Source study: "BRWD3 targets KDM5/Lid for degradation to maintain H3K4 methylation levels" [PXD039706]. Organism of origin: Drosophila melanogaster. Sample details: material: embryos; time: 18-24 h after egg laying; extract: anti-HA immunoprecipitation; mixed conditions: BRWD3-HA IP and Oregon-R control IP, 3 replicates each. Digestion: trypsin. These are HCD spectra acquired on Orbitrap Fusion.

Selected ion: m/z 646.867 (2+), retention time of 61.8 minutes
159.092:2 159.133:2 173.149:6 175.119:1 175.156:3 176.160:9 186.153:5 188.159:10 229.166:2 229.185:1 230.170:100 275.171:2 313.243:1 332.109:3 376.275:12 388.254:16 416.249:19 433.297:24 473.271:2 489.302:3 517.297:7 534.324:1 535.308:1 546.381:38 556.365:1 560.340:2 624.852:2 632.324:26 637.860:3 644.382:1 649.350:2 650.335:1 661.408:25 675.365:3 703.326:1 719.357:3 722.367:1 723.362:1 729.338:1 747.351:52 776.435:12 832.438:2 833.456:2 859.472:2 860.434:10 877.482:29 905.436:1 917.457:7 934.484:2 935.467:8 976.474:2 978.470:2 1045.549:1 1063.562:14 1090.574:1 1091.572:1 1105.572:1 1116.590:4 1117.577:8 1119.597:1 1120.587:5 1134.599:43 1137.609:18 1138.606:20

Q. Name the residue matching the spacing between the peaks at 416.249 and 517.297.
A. The step is 101.048; threonine (T) has residue mass 101.048 and matches it.

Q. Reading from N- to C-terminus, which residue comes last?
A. Lysine (K).

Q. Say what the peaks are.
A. 230.170 intact tag, 747.351 b_4, 546.381 y_3, 877.482 y_6, 632.324 b_3, 661.408 y_4, 433.297 y_2, 416.249 b_1, 388.254 a_1, 776.435 y_5, 376.275 y_1, 860.434 b_5, 517.297 b_2, 917.457 b_6, 637.860 prec-H2O^2+, 332.109 internal-TDD, 489.302 a_2, 719.357 a_4, 859.472 y_6-H2O, 159.092 Imm-W, 832.438 a_5, 644.382 y_4-NH3, 729.338 b_4-H2O

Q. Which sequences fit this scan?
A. [+229.1629]-WTDDLGK[+229.1629]
Match probability: 99%

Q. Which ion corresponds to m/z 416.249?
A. That peak, m/z 416.249, is b_1: the first residue (W), charge 1+.

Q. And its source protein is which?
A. Large ribosomal subunit protein uL3 (RpL3, O16797), residues 137 to 143 (not unique: other genes encoding it, 2).

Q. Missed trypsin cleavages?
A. No, none.

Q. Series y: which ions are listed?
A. y1, y2, y3, y4, y5 and y6.